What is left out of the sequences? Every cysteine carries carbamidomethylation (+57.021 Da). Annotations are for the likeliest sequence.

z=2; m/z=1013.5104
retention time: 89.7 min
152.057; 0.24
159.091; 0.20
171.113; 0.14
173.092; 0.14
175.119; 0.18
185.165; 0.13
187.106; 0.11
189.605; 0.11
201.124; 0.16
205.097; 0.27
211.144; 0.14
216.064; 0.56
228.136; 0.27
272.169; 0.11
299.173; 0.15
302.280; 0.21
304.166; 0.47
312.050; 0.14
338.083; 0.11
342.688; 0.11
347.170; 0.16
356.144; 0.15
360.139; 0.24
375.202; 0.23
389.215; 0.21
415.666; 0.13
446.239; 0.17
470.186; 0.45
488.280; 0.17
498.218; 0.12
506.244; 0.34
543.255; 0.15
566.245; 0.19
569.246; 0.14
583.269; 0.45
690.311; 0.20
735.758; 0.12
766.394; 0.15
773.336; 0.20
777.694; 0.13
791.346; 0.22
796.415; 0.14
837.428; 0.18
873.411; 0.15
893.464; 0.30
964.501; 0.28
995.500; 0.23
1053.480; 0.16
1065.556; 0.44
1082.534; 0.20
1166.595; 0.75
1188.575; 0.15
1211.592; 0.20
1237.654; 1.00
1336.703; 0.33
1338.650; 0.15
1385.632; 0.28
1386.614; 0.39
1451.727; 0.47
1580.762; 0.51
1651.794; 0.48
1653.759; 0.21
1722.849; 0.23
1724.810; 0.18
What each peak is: 171.113: internal VA; 173.092: internal AT; 205.097: b2; 228.136: internal GVA; 299.173: internal GVAA; 304.166: b3; 375.202: b4; 389.215: y3; 446.239: b5; 488.280: y4; 690.311: b7; 893.464: y7; 964.501: y8; 1065.556: y9; 1166.595: y10; 1237.654: y11; 1336.703: y12; 1451.727: y13; 1580.762: y14; 1651.794: y15; 1722.849: y16
Best candidate: FGVAAEDVATTAYEIVRVD
Certainty: secure, 99%
Close rivals: nothing close
Precursor mass error: +0.4 ppm
Matched intensity: 46%
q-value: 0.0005
Protein match: Superoxide dismutase (Esi_0056_0049, D8LPY1)
Precursor neutral mass: 2025.006 Da

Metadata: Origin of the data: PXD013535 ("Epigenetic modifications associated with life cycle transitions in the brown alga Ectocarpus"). Biological source: Ectocarpus siliculosus. The sample: strain: Ec32; material: histones from isolated nuclei; extract: acid-extracted histones, SDS-PAGE gel band, protease digest. Protease for the digest: trypsin. The instrument in this experiment was Q Exactive HF-X; ions were fragmented by HCD.